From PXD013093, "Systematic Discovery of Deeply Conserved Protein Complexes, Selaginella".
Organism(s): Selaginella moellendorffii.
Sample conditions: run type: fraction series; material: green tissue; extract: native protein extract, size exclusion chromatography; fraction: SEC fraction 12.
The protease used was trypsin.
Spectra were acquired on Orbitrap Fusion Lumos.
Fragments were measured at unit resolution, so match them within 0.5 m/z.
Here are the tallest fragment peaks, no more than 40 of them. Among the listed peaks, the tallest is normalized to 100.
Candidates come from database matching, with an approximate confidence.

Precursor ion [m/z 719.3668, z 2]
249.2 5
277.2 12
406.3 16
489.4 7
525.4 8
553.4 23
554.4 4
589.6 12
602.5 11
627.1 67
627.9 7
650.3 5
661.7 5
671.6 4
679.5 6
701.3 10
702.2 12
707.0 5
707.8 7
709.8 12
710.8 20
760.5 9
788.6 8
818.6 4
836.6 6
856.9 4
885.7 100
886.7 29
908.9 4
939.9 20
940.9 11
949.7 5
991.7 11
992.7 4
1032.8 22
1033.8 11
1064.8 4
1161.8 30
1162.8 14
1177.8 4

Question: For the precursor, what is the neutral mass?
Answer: 1436.719 Da, from (m/z − 1.00728) × 2.

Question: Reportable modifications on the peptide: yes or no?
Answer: Modifications to report: none.

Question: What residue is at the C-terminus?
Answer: K = lysine.

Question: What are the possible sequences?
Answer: FEEFPSVLDINK (confidence 0.99)

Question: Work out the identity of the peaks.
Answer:
249.2,a2
277.2,b2
406.3,b3
489.4,y4
525.4,a4
553.4,b4
554.4,b4 13C
602.5,y5
650.3,b5
710.8,p-H2O^2
788.6,y7
818.6,b7-H2O
836.6,b7
885.7,y8
886.7,y8 13C
949.7,b8
1032.8,y9
1033.8,y9 13C
1161.8,y10
1162.8,y10 13C
1177.8,b10

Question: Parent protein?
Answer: 3-hydroxyacyl-[acyl-carrier-protein] dehydratase (SELMODRAFT_4755, D8T9Y5), residues 17 to 28; number of other genes with the same peptide: 1.

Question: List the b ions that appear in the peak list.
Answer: b2, b3, b4, b5, b7, b8 and b10.

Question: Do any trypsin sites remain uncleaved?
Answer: No.